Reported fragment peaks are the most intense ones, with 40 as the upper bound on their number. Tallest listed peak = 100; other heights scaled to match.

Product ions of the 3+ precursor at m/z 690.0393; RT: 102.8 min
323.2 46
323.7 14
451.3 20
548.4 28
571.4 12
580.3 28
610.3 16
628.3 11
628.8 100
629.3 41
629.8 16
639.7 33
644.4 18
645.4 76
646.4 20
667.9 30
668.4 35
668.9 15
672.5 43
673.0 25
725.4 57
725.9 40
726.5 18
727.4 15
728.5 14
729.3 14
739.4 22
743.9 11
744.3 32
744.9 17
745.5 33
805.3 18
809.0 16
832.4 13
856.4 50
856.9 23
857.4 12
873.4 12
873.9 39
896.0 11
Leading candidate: (+304.21)-FC(+57.02)LMTPTSVFEK(+304.21)
Reliability: 0.80
Annotation:
323.2 46 none
323.7 14 none
451.3 20 y1
548.4 28 none
571.4 12 none
580.3 28 y2
610.3 16 none
628.3 11 none
628.8 100 none
629.3 41 none
629.8 16 none
639.7 33 none
644.4 18 none
645.4 76 none
646.4 20 none
667.9 30 none
668.4 35 none
668.9 15 none
672.5 43 y9²⁺
673.0 25 none
725.4 57 b3
725.9 40 none
726.5 18 none
727.4 15 y3
728.5 14 none
729.3 14 none
739.4 22 none
743.9 11 none
744.3 32 none
744.9 17 b10²⁺
745.5 33 none
805.3 18 none
809.0 16 y11²⁺
832.4 13 none
856.4 50 b4
856.9 23 none
857.4 12 none
873.4 12 none
873.9 39 none
896.0 11 none

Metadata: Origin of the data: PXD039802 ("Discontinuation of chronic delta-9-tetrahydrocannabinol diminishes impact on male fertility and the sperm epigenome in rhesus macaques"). Source species: Macaca mulatta. Sample details: run type: fraction series; material: seminal fluid; mixed conditions: pre-THC, moderate THC, heavy THC and post-discontinuation samples plus pooled reference. The digest was prepared with trypsin. Data were collected on Orbitrap Fusion. Fragment masses are of low resolution, good to about 0.5 m/z.